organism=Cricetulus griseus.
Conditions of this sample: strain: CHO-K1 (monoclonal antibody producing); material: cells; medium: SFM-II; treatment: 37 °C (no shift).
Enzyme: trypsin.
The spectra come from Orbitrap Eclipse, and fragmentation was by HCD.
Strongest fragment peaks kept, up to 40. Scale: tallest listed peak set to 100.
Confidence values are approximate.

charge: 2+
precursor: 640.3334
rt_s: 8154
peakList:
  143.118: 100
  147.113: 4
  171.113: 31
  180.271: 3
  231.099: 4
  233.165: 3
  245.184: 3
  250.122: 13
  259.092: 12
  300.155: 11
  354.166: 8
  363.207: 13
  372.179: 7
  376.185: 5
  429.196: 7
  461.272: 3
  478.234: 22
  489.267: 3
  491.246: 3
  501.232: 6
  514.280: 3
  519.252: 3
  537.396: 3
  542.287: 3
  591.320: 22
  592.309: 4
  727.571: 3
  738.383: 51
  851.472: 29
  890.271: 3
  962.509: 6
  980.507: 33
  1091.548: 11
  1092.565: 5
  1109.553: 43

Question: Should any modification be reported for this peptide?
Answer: Negative.

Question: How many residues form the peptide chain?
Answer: 11 residues long.

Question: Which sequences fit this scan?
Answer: GIEELFLDLCK
Assignment confidence: very strong, 99%

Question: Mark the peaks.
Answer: 143.118 [a2], 147.113 [y1], 171.113 [b2], 231.099 [internal-EE-CO], 250.122 [y2], 259.092 [internal-EE], 300.155 [b3], 354.166 [internal-IEE-H2O], 363.207 [y3], 372.179 [internal-IEE], 376.185 [internal-FLD], 429.196 [b4], 478.234 [y4], 489.267 [internal-LFLD], 542.287 [b5], 591.320 [y5], 738.383 [y6], 851.472 [y7], 962.509 [y8-H2O], 980.507 [y8], 1091.548 [y9-H2O], 1109.553 [y9]

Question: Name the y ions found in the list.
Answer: y1, y2, y3, y4, y5, y6, y7, y8 and y9.

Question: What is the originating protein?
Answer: Ras-related protein Rab-21 (A0A8C2QNV7), residues 166 to 176; number of other genes with the same peptide: 2.

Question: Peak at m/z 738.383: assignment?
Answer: The peak at m/z 738.383 is y6: the last 6 residues (FLDLCK), charge 1+.

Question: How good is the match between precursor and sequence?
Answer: We calculate m/z 640.3338, so the error is -0.6 ppm.